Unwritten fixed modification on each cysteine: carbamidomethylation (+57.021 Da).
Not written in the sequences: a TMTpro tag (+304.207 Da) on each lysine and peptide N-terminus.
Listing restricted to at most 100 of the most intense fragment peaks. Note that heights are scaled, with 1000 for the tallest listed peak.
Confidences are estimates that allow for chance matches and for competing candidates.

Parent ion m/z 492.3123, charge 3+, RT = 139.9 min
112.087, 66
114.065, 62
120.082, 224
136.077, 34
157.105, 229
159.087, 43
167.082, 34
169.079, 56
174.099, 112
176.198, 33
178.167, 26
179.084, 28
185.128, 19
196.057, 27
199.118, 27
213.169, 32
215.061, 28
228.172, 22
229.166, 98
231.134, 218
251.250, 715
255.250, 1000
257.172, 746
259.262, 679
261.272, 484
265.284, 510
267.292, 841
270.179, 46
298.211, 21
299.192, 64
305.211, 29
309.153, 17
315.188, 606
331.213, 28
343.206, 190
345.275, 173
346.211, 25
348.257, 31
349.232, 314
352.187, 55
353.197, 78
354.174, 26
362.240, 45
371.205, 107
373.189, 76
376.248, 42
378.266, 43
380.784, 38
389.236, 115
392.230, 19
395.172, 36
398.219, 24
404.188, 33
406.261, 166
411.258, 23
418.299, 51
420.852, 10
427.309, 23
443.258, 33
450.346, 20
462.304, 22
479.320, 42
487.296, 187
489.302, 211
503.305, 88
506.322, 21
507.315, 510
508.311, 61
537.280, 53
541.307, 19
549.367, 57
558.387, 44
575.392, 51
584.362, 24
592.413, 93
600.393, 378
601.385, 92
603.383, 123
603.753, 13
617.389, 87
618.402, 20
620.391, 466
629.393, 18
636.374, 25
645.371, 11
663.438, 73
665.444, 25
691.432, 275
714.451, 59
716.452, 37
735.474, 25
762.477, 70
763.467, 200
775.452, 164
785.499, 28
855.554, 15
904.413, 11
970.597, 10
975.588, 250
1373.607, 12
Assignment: TTLAAIIVGVGR - 99%
Modified residues: only the fixed ones
Chemical formula: C60[13C]7H120N16[15N]2O18
Theoretical neutral mass: 1473.9204 Da
Precursor error: -3.6 ppm
Intensity explained: 21%
Bond coverage: 8 of 11
Taxon: Cricetulus griseus
Measured neutral mass: 1473.915 Da
Residues the ladder does not order: V8-G9, V10-R12
Explained peaks:
mz,ion
507.32,b2
620.39,b3
600.39,y6
691.43,b4
489.30,b2-H2O
487.30,y5
406.26,b1
371.21,y4-NH3
592.41,a3
663.44,a4
762.48,b5
112.09,R-NH3 immonium
378.27,a1
479.32,a2
331.21,y3
855.55,y9

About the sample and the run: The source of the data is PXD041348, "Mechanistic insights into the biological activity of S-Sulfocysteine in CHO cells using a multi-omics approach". The sample comes from Cricetulus griseus. Sample details: run type: fraction series; strain: CHO-K1 GS; material: cells; extract: tryptic peptides, high pH reversed-phase fraction; fraction: fraction 4. The digestion used trypsin. The instrument was timsTOF Pro.